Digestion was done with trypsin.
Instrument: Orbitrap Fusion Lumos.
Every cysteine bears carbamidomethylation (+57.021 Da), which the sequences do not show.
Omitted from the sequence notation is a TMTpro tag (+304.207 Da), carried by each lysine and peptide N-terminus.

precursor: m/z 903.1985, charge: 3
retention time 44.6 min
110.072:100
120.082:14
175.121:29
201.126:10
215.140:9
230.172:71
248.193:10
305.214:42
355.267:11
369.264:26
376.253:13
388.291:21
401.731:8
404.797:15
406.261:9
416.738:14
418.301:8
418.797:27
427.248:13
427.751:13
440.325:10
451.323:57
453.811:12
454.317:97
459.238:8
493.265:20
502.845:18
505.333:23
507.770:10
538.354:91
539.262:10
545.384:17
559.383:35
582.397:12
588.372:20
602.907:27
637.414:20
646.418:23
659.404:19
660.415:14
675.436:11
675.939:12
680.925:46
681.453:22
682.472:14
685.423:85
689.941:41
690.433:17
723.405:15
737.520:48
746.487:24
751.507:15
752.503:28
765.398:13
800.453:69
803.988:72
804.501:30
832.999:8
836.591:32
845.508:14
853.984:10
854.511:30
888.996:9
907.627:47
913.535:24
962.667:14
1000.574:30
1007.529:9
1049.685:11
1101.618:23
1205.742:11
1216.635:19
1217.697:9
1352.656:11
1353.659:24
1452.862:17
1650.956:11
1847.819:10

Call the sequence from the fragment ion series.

The precursor has m/z 903.1985 and charge 3+, which gives a neutral mass of 2706.574 Da.

y series, reading in from the C-terminus, initial value water plus a proton (19.018):
y1 451.323: +432.305 = K(+304.21)
y2 538.354: +87.031 = S
y3 685.423: +147.069 = F
y4 800.453: +115.030 = D
y5 913.535: +113.082 = L/I
y6 1000.574: +87.039 = S
y7 1101.618: +101.044 = T
y8 1216.635: +115.017 = D
Intact peptide (MH+) less the final y ion: 1490.95 = an unassigned stretch

Stepping through the b ions from the N-terminus, beginning from a proton (1.007):
b1 737.520: +736.513 = K(+304.21) with the terminal +304.21
b2 836.591: +99.071 = V
b3 907.627: +71.036 = A

From b 907.627, y 1216.635 and the neutral mass: 584.33 = an unassigned stretch

These steps get as far as KVA[gap 584.33]DTSLDFSK, leaving the gaps open. Each L may be isoleucine.

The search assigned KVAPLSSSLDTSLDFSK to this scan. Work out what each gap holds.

- PLSSSL: calculated 584.317, observed 584.33
Whole peptide: calculated 2706.563 Da, measured 2706.574.

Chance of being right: 99%
Assigned peaks: 451.323 (y1) | 538.354 (y2) | 685.423 (y3) | 800.453 (y4) | 913.535 (y5) | 1000.574 (y6) | 1101.618 (y7) | 1216.635 (y8) | 737.520 (b1) | 369.264 (b1++) | 836.591 (b2) | 418.797 (b2++) | 907.627 (b3) | 454.317 (b3++) | 502.845 (b4++) | 559.383 (b5++) | 602.907 (b6++) | 646.418 (b7++) | 689.941 (b8++) | 746.487 (b9++) | 803.988 (b10++) | 854.511 (b11++) | 637.414 (b7-H2O++) | 680.925 (b8-H2O++) | 845.508 (b11-H2O++) | 201.126 (int LS) | 120.082 (imm(F)) | 305.214 (cleaved tag)